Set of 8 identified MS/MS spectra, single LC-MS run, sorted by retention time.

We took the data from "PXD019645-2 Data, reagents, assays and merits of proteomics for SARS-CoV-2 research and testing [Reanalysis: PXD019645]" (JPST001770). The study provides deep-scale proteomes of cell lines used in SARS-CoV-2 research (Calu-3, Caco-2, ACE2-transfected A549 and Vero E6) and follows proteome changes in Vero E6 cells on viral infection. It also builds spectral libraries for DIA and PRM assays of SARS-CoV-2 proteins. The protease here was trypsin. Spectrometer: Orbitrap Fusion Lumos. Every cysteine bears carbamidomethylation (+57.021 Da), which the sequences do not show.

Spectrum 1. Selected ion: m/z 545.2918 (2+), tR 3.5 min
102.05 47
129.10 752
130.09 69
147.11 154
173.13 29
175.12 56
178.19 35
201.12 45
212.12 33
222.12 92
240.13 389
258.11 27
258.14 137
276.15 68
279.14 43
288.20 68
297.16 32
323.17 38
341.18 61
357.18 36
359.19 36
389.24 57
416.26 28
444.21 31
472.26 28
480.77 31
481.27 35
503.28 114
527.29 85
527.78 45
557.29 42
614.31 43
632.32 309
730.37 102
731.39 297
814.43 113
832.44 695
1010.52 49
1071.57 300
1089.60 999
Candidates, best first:
1) EKTVENLEK - 0.99
Modifications: none; Molecular formula: C46H80N12O18; Calculated mass: 1088.5714 Da; Matched intensity: 63%; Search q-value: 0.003
Explained peaks: 129.10 = y1-H2O, 832.44 = y7, 240.13 = b2-H2O, 632.32 = y5, 731.39 = y6, 147.11 = y1, 258.14 = b2, 503.28 = y4, 814.43 = b7, 130.09 = y1-NH3, 276.15 = y2, 341.18 = b3-H2O, 389.24 = y3, 102.05 = a1, 201.12 = internal TV, 614.31 = y5-H2O, 359.19 = b3, 357.18 = internal ENL, 480.77 = y8++, 444.21 = internal TVEN, 173.13 = internal TV-CO, 472.26 = y8-NH3++

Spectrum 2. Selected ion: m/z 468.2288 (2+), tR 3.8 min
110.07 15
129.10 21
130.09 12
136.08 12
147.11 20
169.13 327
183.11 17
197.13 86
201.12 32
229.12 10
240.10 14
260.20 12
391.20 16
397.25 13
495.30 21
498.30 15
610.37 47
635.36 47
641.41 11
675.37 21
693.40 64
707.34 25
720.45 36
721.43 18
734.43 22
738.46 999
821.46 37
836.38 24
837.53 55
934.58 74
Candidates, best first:
1) VEESCAIK - 0.90
Modifications: only the fixed ones; Molecular formula: C38H66N10O15S; Calculated mass: 934.4430 Da; Matched intensity: 7%; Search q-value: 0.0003
Explained peaks: 201.12 = a2, 707.34 = y6, 836.38 = y7, 129.10 = y1-H2O, 147.11 = y1, 130.09 = y1-NH3, 260.20 = y2, 229.12 = b2

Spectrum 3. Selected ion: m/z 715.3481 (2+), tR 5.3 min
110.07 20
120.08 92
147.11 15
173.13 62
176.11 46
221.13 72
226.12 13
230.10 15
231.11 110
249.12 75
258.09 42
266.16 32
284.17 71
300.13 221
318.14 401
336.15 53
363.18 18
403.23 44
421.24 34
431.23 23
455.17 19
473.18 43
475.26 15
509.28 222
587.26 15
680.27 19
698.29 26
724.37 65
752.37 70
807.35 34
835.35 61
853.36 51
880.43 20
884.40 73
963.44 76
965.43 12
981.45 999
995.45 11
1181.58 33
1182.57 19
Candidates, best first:
1) FTSIPCSQPQHK - 0.99
Modifications: only the fixed ones; Molecular formula: C62H96N18O19S; Calculated mass: 1428.6820 Da; Matched intensity: 77%; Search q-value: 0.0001
Explained peaks: 981.45 = y8, 318.14 = b3-H2O, 509.28 = y4, 231.11 = b2-H2O, 120.08 = imm(F), 963.44 = y8-H2O, 249.12 = b2, 884.40 = y7, 221.13 = a2, 284.17 = y2, 724.37 = y6, 336.15 = b3, 473.18 = internal PCSQ, 258.09 = internal PC, 1181.58 = y10, 266.16 = y2-H2O, 698.29 = internal PCSQPQ, 431.23 = b4-H2O, 110.07 = imm(H), 363.18 = internal PQH, 147.11 = y1, 230.10 = internal PC-CO, 226.12 = internal QP

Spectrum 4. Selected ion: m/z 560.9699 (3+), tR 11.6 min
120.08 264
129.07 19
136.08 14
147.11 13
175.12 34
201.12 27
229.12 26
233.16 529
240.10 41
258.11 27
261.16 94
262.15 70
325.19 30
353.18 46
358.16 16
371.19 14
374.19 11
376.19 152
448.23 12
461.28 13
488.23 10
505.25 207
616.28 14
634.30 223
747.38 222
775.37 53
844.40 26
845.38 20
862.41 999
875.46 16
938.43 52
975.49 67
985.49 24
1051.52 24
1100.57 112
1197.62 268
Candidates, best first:
1) EQILPPQDLSHYIK - 0.90
Modifications: none; Molecular formula: C77H121N19O23; Calculated mass: 1679.8883 Da; Matched intensity: 15%; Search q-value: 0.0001
Explained peaks: 1197.62 = y10, 1100.57 = y9, 353.18 = b3-H2O, 240.10 = b2-H2O, 258.11 = b2, 875.46 = y7, 371.19 = b3, 136.08 = imm(Y), 147.11 = y1

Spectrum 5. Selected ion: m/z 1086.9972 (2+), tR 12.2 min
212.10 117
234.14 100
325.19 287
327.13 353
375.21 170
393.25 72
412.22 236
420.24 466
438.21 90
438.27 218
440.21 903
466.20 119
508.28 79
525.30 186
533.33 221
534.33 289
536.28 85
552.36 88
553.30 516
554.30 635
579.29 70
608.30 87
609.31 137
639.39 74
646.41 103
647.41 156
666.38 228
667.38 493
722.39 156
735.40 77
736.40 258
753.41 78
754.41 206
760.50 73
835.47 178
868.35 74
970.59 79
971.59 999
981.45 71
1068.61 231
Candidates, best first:
1) VNDHICEITWECLQPMK - 0.90
Modifications: only the fixed ones; Molecular formula: C93H145N25O29S3; Calculated mass: 2171.9802 Da; Matched intensity: 7%; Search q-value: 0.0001
Explained peaks: 375.21 = y3, 466.20 = b4, 438.21 = a4, 868.35 = b7, 981.45 = b8, 579.29 = b5

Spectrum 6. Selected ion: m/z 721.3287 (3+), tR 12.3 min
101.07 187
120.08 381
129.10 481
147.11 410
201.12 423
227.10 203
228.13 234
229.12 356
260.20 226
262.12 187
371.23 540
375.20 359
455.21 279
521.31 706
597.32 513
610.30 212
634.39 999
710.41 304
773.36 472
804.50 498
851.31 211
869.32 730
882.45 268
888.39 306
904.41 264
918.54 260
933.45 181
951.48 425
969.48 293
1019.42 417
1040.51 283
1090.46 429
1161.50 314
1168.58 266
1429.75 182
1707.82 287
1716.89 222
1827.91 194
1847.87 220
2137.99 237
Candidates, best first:
1) VEQCKDQLAADMYNFMAK - 0.99
Modifications: only the fixed ones; Molecular formula: C92H144N24O30S3; Calculated mass: 2160.9642 Da; Matched intensity: 33%; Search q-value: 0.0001
Explained peaks: 129.10 = y1-H2O, 773.36 = y6, 1090.46 = y9, 201.12 = a2, 1019.42 = y8, 147.11 = y1, 120.08 = imm(F), 229.12 = b2, 1161.50 = y10, 888.39 = b7, 904.41 = y7, 610.30 = y5, 101.07 = imm(Q)

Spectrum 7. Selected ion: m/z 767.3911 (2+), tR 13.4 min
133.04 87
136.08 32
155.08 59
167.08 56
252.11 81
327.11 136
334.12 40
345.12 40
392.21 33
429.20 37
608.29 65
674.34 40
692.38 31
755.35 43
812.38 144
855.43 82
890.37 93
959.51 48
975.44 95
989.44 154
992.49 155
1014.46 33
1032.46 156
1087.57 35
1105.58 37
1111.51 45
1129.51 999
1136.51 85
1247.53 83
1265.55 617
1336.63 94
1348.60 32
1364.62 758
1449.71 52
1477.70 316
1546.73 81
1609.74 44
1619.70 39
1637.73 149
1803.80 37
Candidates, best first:
1) MMALQTDIVDLQR - 0.90
Modifications: none; Molecular formula: C64H112N18O21S2; Calculated mass: 1532.7691 Da; Matched intensity: 3%; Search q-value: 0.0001
Explained peaks: 959.51 = y8, 334.12 = b3, 429.20 = b4-H2O, 1087.57 = y9

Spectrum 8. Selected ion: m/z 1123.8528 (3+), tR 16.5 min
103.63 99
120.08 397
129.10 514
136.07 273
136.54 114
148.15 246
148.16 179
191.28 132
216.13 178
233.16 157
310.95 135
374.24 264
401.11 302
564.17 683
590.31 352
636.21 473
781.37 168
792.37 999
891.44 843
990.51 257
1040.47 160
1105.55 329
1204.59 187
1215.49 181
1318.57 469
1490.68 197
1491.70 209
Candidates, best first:
1) SKPFSSFGMAYDFIDSVGNDVDVVSDSENIK - 0.90
Modifications: none; Molecular formula: C148H221N35O53S; Calculated mass: 3368.5395 Da; Matched intensity: 68%; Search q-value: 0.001
Explained peaks: 792.37 = y7, 891.44 = y8, 129.10 = y1-H2O, 1318.57 = b12, 120.08 = imm(F), 590.31 = y5, 1105.55 = y10, 136.07 = imm(Y), 374.24 = y3, 990.51 = y9, 1491.70 = y14 isotope, 1490.68 = y14, 1204.59 = y11, 216.13 = b2, 781.37 = b7, 1040.47 = b10